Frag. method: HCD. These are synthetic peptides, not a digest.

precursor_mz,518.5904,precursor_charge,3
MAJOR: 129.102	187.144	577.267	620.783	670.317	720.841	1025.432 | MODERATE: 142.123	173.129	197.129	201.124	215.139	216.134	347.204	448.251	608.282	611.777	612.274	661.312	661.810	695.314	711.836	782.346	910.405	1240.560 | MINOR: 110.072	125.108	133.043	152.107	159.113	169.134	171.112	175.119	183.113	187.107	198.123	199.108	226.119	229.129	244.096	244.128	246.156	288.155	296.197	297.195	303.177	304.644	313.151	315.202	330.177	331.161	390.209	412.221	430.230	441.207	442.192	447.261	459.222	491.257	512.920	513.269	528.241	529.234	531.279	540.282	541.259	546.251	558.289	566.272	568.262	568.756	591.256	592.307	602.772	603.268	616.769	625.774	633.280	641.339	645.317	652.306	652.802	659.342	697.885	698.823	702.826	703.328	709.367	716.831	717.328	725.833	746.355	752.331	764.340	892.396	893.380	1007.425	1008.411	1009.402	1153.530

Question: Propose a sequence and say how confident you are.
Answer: ITVSKDQSSC[Carbamidomethyl]TTAR (prob. 99%)

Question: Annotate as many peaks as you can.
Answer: y1 +R at 175.119 | y2 +A at 246.156 | y3 +T at 347.204 | y4 +T at 448.251 | y5 +C[Carbamidomethyl] at 608.282 | y5(2+) at 304.644 | y6 +S at 695.314 | y7 +S at 782.346 | y8 +Q at 910.405 | y9 +D at 1025.432 | y10 +K at 1153.530 | y10(2+) at 577.267 | y11 +S at 1240.560 | y11(2+) at 620.783 | y12(2+) +V at 670.317 | y13(2+) +T at 720.841 | b2 +IT at 215.139 | b8(2+) at 430.230 | y2-NH3 at 229.129 | y3-NH3 at 330.177 | y5-NH3 at 591.256 | y7-H2O at 764.340 | y8-H2O at 892.396 | y8-NH3 at 893.380 | y9-H2O at 1007.425 | y9-NH3 at 1008.411 | y10-H2O(2+) at 568.262 | y10-NH3(2+) at 568.756 | y11-H2O(2+) at 611.777 | y11-NH3(2+) at 612.274 | y12-H2O(2+) at 661.312 | y12-NH3(2+) at 661.810 | y13-H2O(2+) at 711.836 | b2-H2O at 197.129 | b3-H2O at 296.197 | a2 at 187.144 | precursor-NH3(3+) at 512.920 | internal VS-CO at 159.113 | internal TV-CO at 173.129 | internal TV-H2O at 183.113 | internal VS at 187.107 | internal SK-H2O at 198.123 | internal TV at 201.124 | internal SK at 216.134 | internal KD at 244.128 | internal TVS at 288.155 | internal SKD-H2O at 313.151 | internal VSK at 315.202 | internal SKD at 331.161 | internal SKDQ at 459.222 | imm(C(cam)) at 133.043